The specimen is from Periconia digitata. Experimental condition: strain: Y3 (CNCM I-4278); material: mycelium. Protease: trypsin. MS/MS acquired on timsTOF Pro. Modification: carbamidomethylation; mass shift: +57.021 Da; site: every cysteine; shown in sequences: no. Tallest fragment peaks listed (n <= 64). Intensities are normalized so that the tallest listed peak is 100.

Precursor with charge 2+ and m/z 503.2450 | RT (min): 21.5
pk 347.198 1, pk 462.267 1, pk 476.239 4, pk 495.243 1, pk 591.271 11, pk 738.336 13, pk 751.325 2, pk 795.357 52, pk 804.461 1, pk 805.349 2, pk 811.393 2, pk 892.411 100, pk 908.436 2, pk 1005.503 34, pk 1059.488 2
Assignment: LPGFDEATR, very high
Formula: C44H68N12O15 | Monoisotopic mass: 1004.4927 Da | Precursor error: -17.2 ppm | Backbone bonds with an ion: 6 of 8 | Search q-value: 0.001 | Protein match: Fe2OG dioxygenase domain-containing protein (PDIGIT_LOCUS15265, A0A9W4UWM7) | Residues: 173-181 | Species: Periconia digitata | Measured neutral mass: 1004.475 Da | Stretches of unproven order: A7-R9
What each peak is:
  347.198 y3
  476.239 y4
  591.271 y5
  738.336 y6
  795.357 y7
  892.411 y8